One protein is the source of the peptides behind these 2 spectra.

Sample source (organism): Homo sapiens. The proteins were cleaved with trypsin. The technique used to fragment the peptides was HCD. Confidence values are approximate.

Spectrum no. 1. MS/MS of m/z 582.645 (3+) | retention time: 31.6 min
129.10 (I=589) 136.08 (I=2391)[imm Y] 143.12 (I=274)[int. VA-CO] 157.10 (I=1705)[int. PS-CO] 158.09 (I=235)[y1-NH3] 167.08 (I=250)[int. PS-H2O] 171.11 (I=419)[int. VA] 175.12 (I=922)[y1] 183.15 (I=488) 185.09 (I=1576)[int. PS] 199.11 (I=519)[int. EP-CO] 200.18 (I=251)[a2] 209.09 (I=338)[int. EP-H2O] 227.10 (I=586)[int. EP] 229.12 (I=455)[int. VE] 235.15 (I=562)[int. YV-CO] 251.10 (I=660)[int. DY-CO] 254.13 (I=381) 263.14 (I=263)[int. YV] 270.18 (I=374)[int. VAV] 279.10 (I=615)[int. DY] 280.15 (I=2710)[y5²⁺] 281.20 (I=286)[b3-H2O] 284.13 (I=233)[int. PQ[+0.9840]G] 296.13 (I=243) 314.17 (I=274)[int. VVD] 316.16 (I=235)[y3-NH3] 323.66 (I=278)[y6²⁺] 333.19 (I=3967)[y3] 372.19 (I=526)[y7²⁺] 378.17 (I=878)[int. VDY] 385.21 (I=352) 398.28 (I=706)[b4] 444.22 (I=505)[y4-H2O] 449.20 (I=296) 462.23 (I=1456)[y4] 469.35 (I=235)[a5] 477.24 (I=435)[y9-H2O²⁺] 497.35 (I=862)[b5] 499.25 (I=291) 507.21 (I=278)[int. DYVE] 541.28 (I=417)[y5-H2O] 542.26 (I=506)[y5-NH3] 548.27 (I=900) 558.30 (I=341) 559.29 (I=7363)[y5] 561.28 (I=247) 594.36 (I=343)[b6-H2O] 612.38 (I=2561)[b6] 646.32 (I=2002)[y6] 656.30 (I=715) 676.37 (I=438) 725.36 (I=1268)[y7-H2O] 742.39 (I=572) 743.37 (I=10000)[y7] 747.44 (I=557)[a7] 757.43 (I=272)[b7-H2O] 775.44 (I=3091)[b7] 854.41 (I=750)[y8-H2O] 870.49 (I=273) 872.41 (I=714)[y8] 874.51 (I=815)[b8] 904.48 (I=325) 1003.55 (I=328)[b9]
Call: KVAVVDYVEPSPQ[+0.9840]GTR
ID confidence: 0.99
Close rivals: none

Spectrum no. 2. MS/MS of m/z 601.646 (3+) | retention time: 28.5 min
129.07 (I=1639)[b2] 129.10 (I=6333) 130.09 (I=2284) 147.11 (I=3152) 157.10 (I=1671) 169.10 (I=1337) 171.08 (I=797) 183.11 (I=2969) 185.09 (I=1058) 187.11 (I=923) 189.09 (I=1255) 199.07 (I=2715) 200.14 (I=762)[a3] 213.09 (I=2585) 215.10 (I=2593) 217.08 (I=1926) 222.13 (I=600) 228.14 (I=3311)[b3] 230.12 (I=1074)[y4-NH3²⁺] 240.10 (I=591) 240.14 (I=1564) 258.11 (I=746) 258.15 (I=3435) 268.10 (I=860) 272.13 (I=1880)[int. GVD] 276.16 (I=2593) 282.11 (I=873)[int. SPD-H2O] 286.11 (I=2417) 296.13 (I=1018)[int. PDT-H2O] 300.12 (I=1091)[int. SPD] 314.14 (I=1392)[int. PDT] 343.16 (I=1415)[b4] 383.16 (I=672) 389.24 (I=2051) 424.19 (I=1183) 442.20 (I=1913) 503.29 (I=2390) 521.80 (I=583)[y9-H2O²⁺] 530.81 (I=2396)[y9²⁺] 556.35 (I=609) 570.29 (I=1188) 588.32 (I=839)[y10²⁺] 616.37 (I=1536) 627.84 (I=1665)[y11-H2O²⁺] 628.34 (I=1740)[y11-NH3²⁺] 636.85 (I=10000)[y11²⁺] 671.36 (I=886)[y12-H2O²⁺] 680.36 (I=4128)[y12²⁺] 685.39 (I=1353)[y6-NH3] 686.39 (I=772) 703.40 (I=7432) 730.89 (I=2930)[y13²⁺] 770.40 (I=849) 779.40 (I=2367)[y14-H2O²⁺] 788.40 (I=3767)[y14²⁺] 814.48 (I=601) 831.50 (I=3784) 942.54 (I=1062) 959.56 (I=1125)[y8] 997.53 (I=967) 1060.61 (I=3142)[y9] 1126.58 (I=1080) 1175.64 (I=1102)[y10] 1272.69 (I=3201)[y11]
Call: AGVDTSPDTQ[+0.9840]KILVDSR
ID confidence: 0.99
Close rivals: none

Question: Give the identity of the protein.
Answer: Thioredoxin reductase 2, mitochondrial (TXNRD2, Q9NNW7).

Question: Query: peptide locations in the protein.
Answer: KVAVVDYVEPSPQGTR (64-79), AGVDTSPDTQKILVDSR (330-346).

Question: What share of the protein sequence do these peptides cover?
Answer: They cover 6% of the protein, 33 of its 524 residues.